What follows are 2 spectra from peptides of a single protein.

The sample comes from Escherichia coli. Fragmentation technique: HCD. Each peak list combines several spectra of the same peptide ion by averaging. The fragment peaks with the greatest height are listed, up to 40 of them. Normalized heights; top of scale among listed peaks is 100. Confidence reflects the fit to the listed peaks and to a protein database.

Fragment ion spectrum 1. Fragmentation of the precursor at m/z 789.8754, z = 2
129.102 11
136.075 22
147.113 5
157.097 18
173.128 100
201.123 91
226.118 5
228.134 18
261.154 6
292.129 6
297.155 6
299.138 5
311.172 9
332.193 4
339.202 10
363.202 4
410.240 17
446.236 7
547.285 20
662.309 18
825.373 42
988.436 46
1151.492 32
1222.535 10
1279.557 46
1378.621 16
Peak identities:
147.113 y1 +K
261.154 y2 +N
332.193 y3 +A
446.236 y4 +N
547.285 y5 +T
662.309 y6 +D
825.373 y7 +Y
988.436 y8 +Y
1151.492 y9 +Y
1222.535 y10 +A
1279.557 y11 +G
1378.621 y12 +V
201.123 b2 +SI
129.102 y1-18
339.202 b4-18
410.240 b5-18
173.128 a2
157.097 internal VG
228.134 internal VGA
292.129 internal GAY
136.075 Imm-Y
ID: SIVGAYYYDTNANK
Probability correct: 0.99

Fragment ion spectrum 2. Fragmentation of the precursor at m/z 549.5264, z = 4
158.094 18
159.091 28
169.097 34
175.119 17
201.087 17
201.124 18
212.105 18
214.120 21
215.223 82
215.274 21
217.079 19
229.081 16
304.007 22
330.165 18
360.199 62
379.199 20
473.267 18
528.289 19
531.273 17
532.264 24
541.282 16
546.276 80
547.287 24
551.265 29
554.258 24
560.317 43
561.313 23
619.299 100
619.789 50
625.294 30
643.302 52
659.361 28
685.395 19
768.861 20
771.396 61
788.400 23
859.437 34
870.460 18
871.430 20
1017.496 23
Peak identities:
175.119 y1 +R
360.199 y3 +NA
546.276 y4 +W
659.361 y5 +I
788.400 y6 +E
859.437 y7 +A
217.079 b2 +SE
330.165 b3 +I
619.299 b10^2
768.861 b13^2 +VAE
158.094 y1-17
201.087 internal AE
159.091 Imm-W
547.287 y4 M+1
ID: SEIIHDREEQVAEIWNAR
Probability correct: 0.99

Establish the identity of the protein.
LPS-assembly protein LptD (lptD, P31554).

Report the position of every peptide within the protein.
SEIIHDREEQVAEIWNAR (185-202), SIVGAYYYDTNANK (698-711).

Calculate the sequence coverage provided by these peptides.
The coverage comes to 32 of 784 residues, or 4%.